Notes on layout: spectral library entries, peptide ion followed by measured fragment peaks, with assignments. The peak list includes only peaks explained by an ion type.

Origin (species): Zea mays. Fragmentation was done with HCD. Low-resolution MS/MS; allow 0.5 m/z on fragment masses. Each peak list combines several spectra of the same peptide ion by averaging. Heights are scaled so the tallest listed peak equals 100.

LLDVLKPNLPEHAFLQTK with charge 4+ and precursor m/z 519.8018
129.14 90 y1-H2O+
147.12 14 y1+
199.16 86 a2+
227.10 20 b2+
248.09 15 y2+
342.11 8 b3+
376.26 8 y3+
422.81 26 y7++
489.27 9 y4+
535.72 14 y9++
579.23 10 y15+++
592.40 11 y10++
608.01 13 b11-H2O++
617.58 100 y16+++
636.36 16 y5+
637.33 8 y5+ 13C
649.31 8 y11++
654.96 39 y17+++
697.79 51 y12++
707.36 27 y6+
708.33 11 y6+ 13C
762.05 23 y13++
818.64 9 y14++
844.47 11 y7+
1070.51 39 y9+
1071.49 22 y9+ 13C
Conf.: 0.99

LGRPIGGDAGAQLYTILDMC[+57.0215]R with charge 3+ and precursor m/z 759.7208
318.21 20 y2-NH3+
466.25 69 y3+
467.26 14 y3+ 13C
538.52 10 b12-H2O++
547.51 53 b12++
581.35 58 y4+
694.43 82 y5+
695.44 27 y5+ 13C
807.52 55 y6+
837.58 20 b9+
890.45 15 y7-H2O+
894.61 37 b10+
895.61 17 b10+ 13C
908.55 100 y7+
909.55 39 y7+ 13C
965.61 45 b11+
1071.57 94 y8+
1072.61 49 y8+ 13C
1093.66 70 b12+
1094.68 23 b12+ 13C
1184.71 31 y9+
1206.76 20 b13+
Conf.: 0.99

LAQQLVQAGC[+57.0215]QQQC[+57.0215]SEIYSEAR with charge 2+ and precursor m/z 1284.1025
175.26 26 y1+
185.20 19 b2+
246.08 27 y2+
375.26 19 y3+
424.32 18 b4-NH3+
441.31 32 b4+
462.40 49 y4+
554.41 43 b5+
608.36 18 y5-NH3+
625.44 100 y5+
626.33 22 y5+ 13C
653.47 25 b6+
738.59 39 y6+
739.63 20 y6+ 13C
749.97 16 y12++
753.45 15 a7+
781.63 29 b7+
852.62 20 b8+
867.50 37 y7+
954.59 28 y8+
1069.69 20 b10+
1114.56 34 y9+
1115.51 23 y9+ 13C
1242.61 45 y10+
1243.66 26 y10+ 13C
1370.74 15 y11+
1498.76 18 y12+
1715.80 58 y14+
1716.89 46 y14+ 13C
1786.81 39 y15+
1787.82 22 y15+ 13C
1914.78 24 y16+
Conf.: 0.99